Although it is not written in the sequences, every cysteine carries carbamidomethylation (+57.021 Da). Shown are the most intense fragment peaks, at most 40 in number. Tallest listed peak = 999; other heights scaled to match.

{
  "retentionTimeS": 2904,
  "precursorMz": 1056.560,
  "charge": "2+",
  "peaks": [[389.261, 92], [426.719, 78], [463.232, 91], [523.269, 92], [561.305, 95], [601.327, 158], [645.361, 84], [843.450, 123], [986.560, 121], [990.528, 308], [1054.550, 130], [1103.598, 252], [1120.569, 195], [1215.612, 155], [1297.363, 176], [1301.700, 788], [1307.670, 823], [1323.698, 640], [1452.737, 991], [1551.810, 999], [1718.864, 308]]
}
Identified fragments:
561.305 → b5
601.327 → y5
843.450 → y7
990.528 → y8
1103.598 → y9
1323.698 → y11
1452.737 → y12
1551.810 → y13
Sequence: TNVFVVEGYLFELPDTIR
Certainty: 0.90
Other possibilities: nothing close
Formula: C99H150N22O29; Monoisotopic mass: 2111.0939 Da; Intensity explained: 53%; Bonds covered: 7 of 17; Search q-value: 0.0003

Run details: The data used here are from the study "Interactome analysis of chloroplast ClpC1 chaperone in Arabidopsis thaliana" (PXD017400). Species of origin: Arabidopsis thaliana. The sample: material: rosette leaf, StrepTactin affinity eluate. Digestion was done with trypsin. Spectrometer: Q Exactive.